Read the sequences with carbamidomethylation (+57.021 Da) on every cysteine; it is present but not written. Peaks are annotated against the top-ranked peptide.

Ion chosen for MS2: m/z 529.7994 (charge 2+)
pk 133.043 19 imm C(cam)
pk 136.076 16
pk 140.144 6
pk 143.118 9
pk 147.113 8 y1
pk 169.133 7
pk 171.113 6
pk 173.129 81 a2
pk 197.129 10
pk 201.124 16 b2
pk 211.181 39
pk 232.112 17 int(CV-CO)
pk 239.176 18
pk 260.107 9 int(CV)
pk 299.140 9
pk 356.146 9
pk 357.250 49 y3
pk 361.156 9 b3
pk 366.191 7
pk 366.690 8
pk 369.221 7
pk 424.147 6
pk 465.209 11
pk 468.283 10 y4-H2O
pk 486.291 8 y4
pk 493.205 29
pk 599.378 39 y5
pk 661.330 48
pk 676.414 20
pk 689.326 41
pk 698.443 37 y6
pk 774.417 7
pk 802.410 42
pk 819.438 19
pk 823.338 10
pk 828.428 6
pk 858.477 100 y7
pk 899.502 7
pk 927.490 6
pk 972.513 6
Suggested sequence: SLCVLEPIK, probability 99%
Monoisotopic mass: 1057.5842 Da
Matched intensity: 50%
Cleavages seen: 6 of 8
Protein: Gem-associated protein 5-like (LOC113507272, A0A7E5WYK4)
Organism: Trichoplusia ni
Observed mass: 1057.584 Da
Order not shown by the fragments: S1-L2, P7-I8

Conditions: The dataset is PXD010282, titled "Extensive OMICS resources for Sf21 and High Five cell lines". The study's record names Spodoptera frugiperda and Trichoplusia ni. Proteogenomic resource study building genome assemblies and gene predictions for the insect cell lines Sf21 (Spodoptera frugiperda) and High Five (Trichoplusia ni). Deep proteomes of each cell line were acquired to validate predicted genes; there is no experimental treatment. Proteolysis was carried out with trypsin. Where isotope peaks gave a fragment's charge, it was converted to its singly charged m/z.